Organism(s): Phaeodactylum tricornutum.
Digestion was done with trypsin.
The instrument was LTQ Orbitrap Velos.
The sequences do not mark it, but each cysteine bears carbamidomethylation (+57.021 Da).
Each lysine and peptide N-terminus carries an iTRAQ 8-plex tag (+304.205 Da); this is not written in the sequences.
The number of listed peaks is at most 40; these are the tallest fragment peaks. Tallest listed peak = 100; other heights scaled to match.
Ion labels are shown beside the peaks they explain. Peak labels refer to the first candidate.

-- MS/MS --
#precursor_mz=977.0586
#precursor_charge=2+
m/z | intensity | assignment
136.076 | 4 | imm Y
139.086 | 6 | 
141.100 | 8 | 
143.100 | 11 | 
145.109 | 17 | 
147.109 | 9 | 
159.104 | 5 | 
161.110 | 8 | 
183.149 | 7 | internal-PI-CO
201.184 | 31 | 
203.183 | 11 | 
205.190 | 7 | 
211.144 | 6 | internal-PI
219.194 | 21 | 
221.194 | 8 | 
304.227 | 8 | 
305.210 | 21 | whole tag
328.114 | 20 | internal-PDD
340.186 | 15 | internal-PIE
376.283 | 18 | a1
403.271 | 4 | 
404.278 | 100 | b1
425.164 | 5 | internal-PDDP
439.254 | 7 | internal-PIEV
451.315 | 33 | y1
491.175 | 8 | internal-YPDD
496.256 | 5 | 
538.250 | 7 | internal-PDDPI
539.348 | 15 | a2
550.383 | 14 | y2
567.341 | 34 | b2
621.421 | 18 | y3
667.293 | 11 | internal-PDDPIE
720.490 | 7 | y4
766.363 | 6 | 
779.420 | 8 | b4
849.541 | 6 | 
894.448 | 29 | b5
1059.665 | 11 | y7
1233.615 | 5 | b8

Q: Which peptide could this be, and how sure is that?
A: VYPDDPIEVAVK
Confidence in the match: confident
Could also be: none close

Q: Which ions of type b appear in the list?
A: b1, b2, b4, b5 and b8.

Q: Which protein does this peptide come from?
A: Uncharacterized protein (PHATRDRAFT_41522, B7GEF9), residues 138 to 149.

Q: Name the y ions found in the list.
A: y1, y2, y3, y4 and y7.

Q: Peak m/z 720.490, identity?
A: The peak at m/z 720.490 is the ion y4, which here means the last 4 residues (VAVK), charge 1+.